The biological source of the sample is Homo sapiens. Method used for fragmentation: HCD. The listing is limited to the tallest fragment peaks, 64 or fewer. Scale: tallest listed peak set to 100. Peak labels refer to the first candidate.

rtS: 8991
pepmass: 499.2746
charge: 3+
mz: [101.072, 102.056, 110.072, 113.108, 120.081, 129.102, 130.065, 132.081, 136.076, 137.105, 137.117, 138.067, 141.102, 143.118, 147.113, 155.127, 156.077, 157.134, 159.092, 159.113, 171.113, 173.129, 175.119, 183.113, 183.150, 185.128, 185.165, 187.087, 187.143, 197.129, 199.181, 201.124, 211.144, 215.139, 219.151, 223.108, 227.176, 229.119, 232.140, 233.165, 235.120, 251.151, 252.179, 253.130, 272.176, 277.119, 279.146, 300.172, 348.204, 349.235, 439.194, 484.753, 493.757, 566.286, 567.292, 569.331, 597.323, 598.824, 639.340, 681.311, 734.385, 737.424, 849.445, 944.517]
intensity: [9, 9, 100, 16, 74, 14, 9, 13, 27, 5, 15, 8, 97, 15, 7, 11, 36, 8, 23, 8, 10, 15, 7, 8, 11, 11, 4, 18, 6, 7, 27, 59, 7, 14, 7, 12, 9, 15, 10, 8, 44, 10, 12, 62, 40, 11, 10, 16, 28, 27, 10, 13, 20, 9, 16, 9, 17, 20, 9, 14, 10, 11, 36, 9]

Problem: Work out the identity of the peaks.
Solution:
y1	156.077
y2	253.130
y4	439.194
y8	849.445
y9++	493.757
y11++	598.824
b2	300.172
y1-H2O	138.067
y2-H2O	235.120
y7-H2O	734.385
y9-H2O++	484.753
a2	272.176
PLH internal	348.204
PSLLGE internal	597.323
immonium E	102.056
immonium H	110.072
immonium W	159.092

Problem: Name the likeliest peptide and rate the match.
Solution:
1) IWPLHPSLLGEPH (confidence 0.99)

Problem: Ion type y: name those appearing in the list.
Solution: y1, y2, y4, y8, y9 and y11.

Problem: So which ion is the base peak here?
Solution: m/z 110.072 is immonium H: the immonium ion of histidine.

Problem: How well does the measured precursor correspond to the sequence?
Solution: Referenced to the computed m/z of 499.2734, the error is +2.4 ppm.